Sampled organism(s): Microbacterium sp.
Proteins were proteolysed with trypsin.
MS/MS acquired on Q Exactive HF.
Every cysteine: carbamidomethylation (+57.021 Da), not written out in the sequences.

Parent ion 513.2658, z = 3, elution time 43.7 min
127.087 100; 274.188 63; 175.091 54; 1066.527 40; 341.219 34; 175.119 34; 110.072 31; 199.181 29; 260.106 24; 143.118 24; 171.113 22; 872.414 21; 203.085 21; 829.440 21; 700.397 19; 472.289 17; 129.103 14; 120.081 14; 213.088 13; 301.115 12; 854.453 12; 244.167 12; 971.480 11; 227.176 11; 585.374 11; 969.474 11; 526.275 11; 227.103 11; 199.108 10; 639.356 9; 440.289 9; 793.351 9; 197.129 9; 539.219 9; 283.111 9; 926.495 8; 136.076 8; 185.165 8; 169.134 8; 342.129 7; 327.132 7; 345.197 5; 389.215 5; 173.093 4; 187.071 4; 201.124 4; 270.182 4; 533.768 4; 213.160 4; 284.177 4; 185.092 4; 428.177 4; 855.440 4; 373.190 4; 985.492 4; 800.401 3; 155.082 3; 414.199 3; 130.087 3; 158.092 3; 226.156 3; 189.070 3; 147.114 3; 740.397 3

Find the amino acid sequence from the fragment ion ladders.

With m/z 513.2658 and charge 3+, the precursor has a neutral mass of 1536.776 Da.

Reading the y ions from the C-terminus, with water plus a proton (19.018) as the start:
y1 175.119: +156.101 = R
y2 274.188: +99.069 = V
y3 389.215: +115.027 = D
y4 526.275: +137.060 = H
y5 639.356: +113.081 = L/I
y6 740.397: +101.041 = T
y7 854.453: +114.056 = N
y8 969.474: +115.021 = D
y9 1066.527: +97.053 = P
Delta (MH+ - last y): 471.26 = an open gap

b series, reading in from the N-terminus, initial value a proton (1.007):
b2 203.085: +202.078 = possibly A + M, or D + S, or T + T
b3 260.106: +57.021 = G
b4 373.190: +113.084 = L/I

b 373.190 plus y 1066.527 differs from the neutral mass plus two protons by 99.07 = V

The steps fix [gap 202.078]GLVPDNTLHDVR, where a mass stands for residues that they leave open. Any L could be I.

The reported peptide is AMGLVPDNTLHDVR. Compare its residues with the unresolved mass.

- AM: calculated 202.078, observed 202.078
The whole peptide comes to 1536.772 Da, against 1536.776 measured.

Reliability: 99%
Fragment assignments: 175.119 is y1, 274.188 is y2, 389.215 is y3, 526.275 is y4, 639.356 is y5, 740.397 is y6, 854.453 is y7, 969.474 is y8, 1066.527 is y9, 533.768 is y9++, 203.085 is b2, 260.106 is b3, 373.190 is b4, 158.092 is y1-NH3, 175.091 is a2, 345.197 is a4, 270.182 is int(GLV), 327.132 is int(PDN), 428.177 is int(PDNT), 110.072 is Imm-H